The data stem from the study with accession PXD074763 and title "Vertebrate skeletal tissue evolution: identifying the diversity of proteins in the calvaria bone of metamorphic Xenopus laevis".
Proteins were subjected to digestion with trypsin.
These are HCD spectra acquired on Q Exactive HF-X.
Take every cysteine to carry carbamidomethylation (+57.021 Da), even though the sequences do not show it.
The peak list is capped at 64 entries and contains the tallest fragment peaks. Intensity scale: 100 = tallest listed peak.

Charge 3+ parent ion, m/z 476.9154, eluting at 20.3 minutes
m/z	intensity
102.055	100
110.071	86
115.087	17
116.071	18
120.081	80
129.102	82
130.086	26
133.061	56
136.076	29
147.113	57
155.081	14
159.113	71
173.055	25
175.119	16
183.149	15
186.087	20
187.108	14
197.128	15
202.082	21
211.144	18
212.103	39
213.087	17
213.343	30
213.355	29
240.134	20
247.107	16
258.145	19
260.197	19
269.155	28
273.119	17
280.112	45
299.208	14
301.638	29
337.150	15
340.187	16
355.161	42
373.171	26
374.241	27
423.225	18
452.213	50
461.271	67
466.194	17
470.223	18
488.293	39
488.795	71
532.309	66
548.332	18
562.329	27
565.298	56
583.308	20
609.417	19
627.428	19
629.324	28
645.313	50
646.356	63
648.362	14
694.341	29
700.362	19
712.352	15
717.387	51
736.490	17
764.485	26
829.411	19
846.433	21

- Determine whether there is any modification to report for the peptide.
  None to report.

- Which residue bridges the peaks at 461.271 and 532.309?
  Observed difference: 71.038. Matching residue: alanine (A). Residue mass: 71.037.

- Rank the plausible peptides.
  - EKDPLEANASNLK - 0.99

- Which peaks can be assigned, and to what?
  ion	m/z
a1	102.055
y1-H2O	129.102
y4	461.271
y5	532.309
y6	646.356
y1	147.113
b5-H2O	565.298
y7	717.387
b4-H2O	452.213
b3-H2O	355.161
b6-H2O	694.341
y6-NH3	629.324
y3	374.241
b3	373.171
y1-NH3	130.086
y8	846.433
int SN	202.082
b2-H2O	240.134
int AN	186.087
b5	583.308
y7-NH3	700.362
y2	260.197
y8-NH3	829.411
b2	258.145
int PL	211.144
b4	470.223
int NAS	273.119
int DP	213.087
int PLE	340.187
int PL-CO	183.149
b6	712.352

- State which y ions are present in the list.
  y1, y2, y3, y4, y5, y6, y7 and y8.

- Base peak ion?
  m/z 102.055 = a1; the first residue (E), charge 1+, minus CO.